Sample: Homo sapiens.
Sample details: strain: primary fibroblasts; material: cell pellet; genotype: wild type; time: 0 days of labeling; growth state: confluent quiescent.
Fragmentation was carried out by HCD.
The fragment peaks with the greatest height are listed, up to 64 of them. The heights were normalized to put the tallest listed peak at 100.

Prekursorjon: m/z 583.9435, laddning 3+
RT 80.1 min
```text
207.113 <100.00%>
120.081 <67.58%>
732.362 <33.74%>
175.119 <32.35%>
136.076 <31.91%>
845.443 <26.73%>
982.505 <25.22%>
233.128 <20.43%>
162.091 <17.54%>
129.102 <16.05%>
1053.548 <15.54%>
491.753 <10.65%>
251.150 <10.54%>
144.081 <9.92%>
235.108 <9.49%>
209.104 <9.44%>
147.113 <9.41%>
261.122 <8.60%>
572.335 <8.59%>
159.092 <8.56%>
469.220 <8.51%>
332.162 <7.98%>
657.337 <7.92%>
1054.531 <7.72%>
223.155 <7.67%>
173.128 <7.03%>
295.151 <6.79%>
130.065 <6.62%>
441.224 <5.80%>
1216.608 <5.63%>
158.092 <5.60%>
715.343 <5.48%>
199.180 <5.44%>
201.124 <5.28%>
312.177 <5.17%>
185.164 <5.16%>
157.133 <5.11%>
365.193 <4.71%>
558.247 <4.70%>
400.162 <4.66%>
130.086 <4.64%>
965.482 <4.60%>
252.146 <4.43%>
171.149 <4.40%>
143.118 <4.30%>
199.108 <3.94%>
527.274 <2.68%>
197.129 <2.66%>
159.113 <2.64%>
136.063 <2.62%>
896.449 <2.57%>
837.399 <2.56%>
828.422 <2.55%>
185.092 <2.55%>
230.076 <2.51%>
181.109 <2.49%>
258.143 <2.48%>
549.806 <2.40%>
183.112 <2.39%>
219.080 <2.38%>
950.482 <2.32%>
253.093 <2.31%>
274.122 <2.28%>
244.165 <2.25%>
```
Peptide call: SFSDPYAHIC[Carbamidomethyl]FLHR
Confidence: confident, 99%
Not ruled out: nothing close
Modifications: carbamidomethylation on C10 | Monoisotopic mass: 1748.8093 Da | Precursor error: -0.4 ppm | Matched intensity: 74% | Bond coverage: 10 of 13 | From protein: Myoferlin (MYOF, Q9NZM1) | Neutral mass: 1748.809 Da
Fragment annotation: 120.08 = imm(F), 136.08 = imm(Y), 158.09 = y1-NH3, 175.12 = y1, 181.11 = int AH-CO, 207.11 = a2, 209.10 = int AH, 223.16 = int HI-CO, 233.13 = int PY-CO, 235.11 = b2, 251.15 = int HI, 261.12 = int PY, 274.12 = int IC[Carbamidomethyl], 295.15 = y2-NH3, 312.18 = y2, 332.16 = int PYA, 469.22 = int PYAH, 491.75 = y7²⁺, 527.27 = y8²⁺, 558.25 = int HIC[Carbamidomethyl]F, 572.34 = y4, 657.34 = y10²⁺, 715.34 = y5-NH3, 732.36 = y5, 828.42 = y6-NH3, 845.44 = y6, 965.48 = y7-NH3, 982.51 = y7, 1053.55 = y8, 1216.61 = y9